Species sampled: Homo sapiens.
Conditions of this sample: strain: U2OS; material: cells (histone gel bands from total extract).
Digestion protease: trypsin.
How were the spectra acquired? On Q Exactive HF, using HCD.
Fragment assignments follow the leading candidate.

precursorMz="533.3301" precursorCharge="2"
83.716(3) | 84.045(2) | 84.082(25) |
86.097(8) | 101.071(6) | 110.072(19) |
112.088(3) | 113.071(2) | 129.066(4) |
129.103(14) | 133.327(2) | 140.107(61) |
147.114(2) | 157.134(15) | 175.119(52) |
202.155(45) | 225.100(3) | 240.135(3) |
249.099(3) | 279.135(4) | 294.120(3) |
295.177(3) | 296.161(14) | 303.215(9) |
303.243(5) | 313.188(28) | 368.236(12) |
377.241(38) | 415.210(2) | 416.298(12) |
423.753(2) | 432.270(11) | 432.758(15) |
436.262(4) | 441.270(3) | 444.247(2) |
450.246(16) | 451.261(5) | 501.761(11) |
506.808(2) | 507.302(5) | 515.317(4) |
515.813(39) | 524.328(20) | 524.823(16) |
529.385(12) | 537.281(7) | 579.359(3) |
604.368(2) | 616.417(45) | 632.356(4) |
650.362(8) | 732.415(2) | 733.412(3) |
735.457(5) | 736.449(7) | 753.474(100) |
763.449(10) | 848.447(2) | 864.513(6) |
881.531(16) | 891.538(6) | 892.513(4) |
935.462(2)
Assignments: 84.045 is immonium Q-NH3, 84.082 is immonium K-NH3, 86.097 is immonium L/I, 101.071 is immonium Q, 110.072 is immonium H, 112.088 is immonium R-NH3, 157.134 is a1, 175.119 is y1, 225.100 is internal HS, 295.177 is b2-H2O, 296.161 is b2-NH3, 303.215 is y2, 313.188 is b2, 368.236 is y6-H2O^2, 377.241 is y6^2, 416.298 is y3, 432.270 is y7-H2O^2, 432.758 is y7-NH3^2, 441.270 is y7^2, 450.246 is b3, 524.328 is parent-H2O^2, 524.823 is parent-NH3^2, 529.385 is y4, 537.281 is b4, 616.417 is y5, 632.356 is b5-H2O, 650.362 is b5, 735.457 is y6-H2O, 736.449 is y6-NH3, 753.474 is y6, 763.449 is b6, 864.513 is y7-NH3, 881.531 is y7, 891.538 is b7
Top hit: K[Propionyl]QHSLLKR [strong]; else [Propionyl]-KQHSLLKR [very weak]
These differ only in where the modification sits.
PTMs: propionylation on K1
Chemical formula: C47H84N16O12
Precursor error: +0.2 ppm
Explained intensity: 69%
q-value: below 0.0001
Source protein: Small ribosomal subunit protein uS19 (RPS15, P62841)
Organism: Homo sapiens
Measured neutral mass: 1064.646 Da